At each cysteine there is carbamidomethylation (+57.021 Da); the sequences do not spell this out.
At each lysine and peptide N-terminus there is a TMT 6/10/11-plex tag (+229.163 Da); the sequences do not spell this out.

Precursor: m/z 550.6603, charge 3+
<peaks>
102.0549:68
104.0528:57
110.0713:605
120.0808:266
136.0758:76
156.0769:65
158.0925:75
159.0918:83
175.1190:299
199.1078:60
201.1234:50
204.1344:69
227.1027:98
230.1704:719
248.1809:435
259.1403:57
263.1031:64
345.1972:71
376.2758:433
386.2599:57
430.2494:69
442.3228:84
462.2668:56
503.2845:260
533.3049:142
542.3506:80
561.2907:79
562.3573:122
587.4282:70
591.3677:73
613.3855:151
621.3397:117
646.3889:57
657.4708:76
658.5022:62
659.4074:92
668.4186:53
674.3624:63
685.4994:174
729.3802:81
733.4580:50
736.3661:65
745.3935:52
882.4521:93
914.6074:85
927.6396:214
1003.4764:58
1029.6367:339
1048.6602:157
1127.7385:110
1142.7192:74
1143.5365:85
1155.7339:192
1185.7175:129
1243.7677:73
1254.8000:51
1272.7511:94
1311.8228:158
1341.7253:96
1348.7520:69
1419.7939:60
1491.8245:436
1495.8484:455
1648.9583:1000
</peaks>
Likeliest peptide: KVLDDLTMTR (near certain)
Mods: only the fixed ones | Error: +0.2 ppm | Explained intensity: 23% | Bonds covered: 6 of 9 | Order not fixed by the main ion series: V2-D4, M8-T9
Fragment ions: y1 (175.1190), y5 (621.3397), y6 (736.3661), b1 (587.4282), b4 (914.6074), b5 (1029.6367), b6 (1142.7192), b7 (1243.7677), y1-NH3 (158.0925), y2-NH3 (259.1403), b7-H2O^2+ (613.3855), a2 (658.5022), imm M (104.0528), cleaved tag (230.1704)

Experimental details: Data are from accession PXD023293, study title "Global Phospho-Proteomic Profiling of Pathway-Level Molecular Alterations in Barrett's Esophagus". This sample is of Homo sapiens origin. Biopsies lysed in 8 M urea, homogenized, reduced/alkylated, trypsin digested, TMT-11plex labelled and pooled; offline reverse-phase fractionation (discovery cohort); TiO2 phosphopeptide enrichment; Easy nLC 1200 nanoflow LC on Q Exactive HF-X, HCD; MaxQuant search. Conditions of this sample: material: esophageal biopsy; multiplexed: Barrett's esophagus, paired adjacent normal and non-Barrett's control biopsies. Cleaved with trypsin. Note that the instrument was Q Exactive HF-X. Fragment peaks have been charge-reduced to 1+ wherever their charge could be determined.